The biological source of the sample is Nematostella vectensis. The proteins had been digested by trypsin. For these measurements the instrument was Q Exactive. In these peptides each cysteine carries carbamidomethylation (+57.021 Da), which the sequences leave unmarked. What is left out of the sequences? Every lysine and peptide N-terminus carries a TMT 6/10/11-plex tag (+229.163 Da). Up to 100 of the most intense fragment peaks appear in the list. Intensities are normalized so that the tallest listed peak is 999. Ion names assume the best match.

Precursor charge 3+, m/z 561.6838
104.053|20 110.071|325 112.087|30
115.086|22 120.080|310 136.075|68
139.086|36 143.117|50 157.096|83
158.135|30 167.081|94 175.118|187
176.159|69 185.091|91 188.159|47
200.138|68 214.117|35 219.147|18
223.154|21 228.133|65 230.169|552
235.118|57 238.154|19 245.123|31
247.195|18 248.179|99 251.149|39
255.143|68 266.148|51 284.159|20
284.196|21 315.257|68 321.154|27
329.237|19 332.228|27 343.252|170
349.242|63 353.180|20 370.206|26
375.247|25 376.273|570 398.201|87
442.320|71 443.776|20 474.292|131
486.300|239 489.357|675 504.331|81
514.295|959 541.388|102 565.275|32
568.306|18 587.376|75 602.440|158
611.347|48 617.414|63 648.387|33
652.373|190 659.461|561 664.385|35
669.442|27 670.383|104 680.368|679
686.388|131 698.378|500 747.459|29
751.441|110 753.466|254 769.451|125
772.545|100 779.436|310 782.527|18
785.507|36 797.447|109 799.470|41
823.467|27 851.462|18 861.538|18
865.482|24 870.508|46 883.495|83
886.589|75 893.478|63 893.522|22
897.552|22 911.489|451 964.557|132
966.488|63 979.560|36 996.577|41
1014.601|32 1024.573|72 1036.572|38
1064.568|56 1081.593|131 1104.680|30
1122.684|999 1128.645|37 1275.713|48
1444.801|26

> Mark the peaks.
{"y1 +K": 376.273, "y2 +L": 489.357, "y3 +I": 602.440, "y4 +G": 659.461, "y5 +L": 772.545, "y6 +N": 886.589, "b2 +FH": 514.295, "b3 +P": 611.347, "b4 +S": 698.378, "b5 +V": 797.447, "b6 +N": 911.489, "b7 +L": 1024.573, "b8 +G": 1081.593, "b4-H2O": 680.368, "b5-H2O": 779.436, "b6-H2O": 893.478, "b8-NH3": 1064.568, "a1": 349.242, "a2": 486.300, "a4": 670.383, "a5": 769.451, "a6": 883.495, "a7": 996.577, "internal PS-CO": 157.096, "internal PS-H2O": 167.081, "internal PS": 185.091, "internal NL-CO": 200.138, "internal VN": 214.117, "internal NL": 228.133, "internal HP": 235.118, "internal PSV-H2O": 266.148, "internal PSV": 284.159, "internal LGI": 284.196, "internal PSVN": 398.201, "internal PSVNLG": 568.306, "Imm-H": 110.071, "Imm-F": 120.080, "cleaved tag": 230.169}

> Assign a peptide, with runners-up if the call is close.
FHPSVNLGILK (0.99)

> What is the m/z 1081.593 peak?
The signal at m/z 1081.593 is annotated b8: the first 8 residues (FHPSVNLG), charge 1+.

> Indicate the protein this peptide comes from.
Glutamate dehydrogenase (NEMVEDRAFT_v1g169502, A7SE06), residues 98 to 108; it is shared, with other genes numbering 1.

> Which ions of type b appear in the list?
b2, b3, b4, b5, b6, b7 and b8.